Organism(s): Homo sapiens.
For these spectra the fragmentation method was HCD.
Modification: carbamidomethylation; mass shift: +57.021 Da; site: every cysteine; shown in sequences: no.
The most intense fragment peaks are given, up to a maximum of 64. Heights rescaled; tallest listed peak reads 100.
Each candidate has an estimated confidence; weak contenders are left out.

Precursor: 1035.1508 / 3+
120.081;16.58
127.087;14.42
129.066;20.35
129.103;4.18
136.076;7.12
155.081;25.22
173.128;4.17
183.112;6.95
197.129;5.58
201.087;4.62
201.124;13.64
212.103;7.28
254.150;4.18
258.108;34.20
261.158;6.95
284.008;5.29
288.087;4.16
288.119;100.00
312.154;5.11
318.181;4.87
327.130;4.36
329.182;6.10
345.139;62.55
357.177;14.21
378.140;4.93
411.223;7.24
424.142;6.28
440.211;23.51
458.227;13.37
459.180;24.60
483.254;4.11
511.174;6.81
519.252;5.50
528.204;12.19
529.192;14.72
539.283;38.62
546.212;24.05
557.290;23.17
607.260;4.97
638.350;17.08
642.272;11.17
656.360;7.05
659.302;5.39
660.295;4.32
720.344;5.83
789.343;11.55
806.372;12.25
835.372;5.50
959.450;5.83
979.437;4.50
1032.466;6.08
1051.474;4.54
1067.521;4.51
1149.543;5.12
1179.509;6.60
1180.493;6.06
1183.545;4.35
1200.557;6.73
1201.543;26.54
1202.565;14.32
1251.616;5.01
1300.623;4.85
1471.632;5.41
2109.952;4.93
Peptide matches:
1. GAEVTVVPWDHALDSQEYEGLFLSNGPGD isolated at M+1 - high
Elemental formula: C138H200N34O48; Explained intensity: 78%; Bonds covered: 12 of 28; Neutral mass: 3102.431 Da (M+1 peak); Order not fixed by the main ion series: G1-A2, P8-L21, P27-D29
Interpreted peaks:
120.081 → F immonium
127.087 → internal GP-CO
129.066 → b_2
136.076 → Y immonium
155.081 → internal GP
173.128 → internal VT-CO
183.112 → internal VT-H2O
197.129 → internal VP
201.087 → internal AE
201.124 → internal VT
212.103 → internal GPG
258.108 → b_3
261.158 → internal LF
288.119 → y_3
318.181 → internal GLF
327.130 → y_4-H2O
329.182 → a_4
345.139 → y_4
357.177 → b_4
440.211 → b_5-H2O
458.227 → b_5
459.180 → y_5
528.204 → y_6-H2O
529.192 → y_6-NH3
539.283 → b_6-H2O
546.212 → y_6
557.290 → b_6
607.260 → internal PWDHA
638.350 → b_7-H2O
642.272 → y_7-NH3
656.360 → b_7
659.302 → y_7
720.344 → internal PWDHAL
789.343 → y_8-NH3
806.372 → y_8
959.450 → y_10-NH3
2109.952 → b_19-NH3